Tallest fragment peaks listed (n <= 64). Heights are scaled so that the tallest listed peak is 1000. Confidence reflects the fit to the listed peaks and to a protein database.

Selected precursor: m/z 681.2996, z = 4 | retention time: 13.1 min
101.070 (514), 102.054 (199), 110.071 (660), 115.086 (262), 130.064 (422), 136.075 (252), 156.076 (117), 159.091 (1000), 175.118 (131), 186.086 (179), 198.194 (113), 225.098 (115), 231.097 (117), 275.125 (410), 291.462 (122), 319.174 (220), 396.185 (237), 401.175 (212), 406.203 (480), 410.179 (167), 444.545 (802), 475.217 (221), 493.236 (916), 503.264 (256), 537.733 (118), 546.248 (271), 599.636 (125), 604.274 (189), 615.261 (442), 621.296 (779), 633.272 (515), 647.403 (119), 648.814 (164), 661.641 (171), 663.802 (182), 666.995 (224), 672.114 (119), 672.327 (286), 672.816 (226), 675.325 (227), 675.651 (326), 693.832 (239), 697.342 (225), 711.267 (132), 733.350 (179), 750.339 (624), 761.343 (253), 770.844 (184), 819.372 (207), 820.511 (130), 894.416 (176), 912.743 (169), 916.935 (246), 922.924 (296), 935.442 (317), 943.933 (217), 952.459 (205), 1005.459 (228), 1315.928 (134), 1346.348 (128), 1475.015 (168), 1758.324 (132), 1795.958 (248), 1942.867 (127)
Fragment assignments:
imm. W 159.09
y5 493.24
y6 621.30
imm. H 110.07
y7 750.34
b6 633.27
imm. Q 101.07
y4 406.20
b6-H2O 615.26
b2 275.13
b5 546.25
y13 2+ 693.83
y5-H2O 475.22
y3 319.17
b7-H2O 2+ 401.18
imm. E 102.05
y6-NH3 604.27
int GQ 186.09
b7 2+ 410.18
y1 175.12
int HS 225.10
Shortlist: {"HHEAASWADSSRHSQVGQEQSSGSR selected as M+1": 0.40, "HHEAASWADSSRHSQ[+0.9840]VGQEQSSGSR": 0.35, "HHEAASWADSSRHSQVGQ[+0.9840]EQSSGSR": 0.15}
Observed mass: 2721.169 Da (M+1 peak)

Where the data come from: organism=Homo sapiens. The digestion used trypsin. Which fragmentation method? HCD.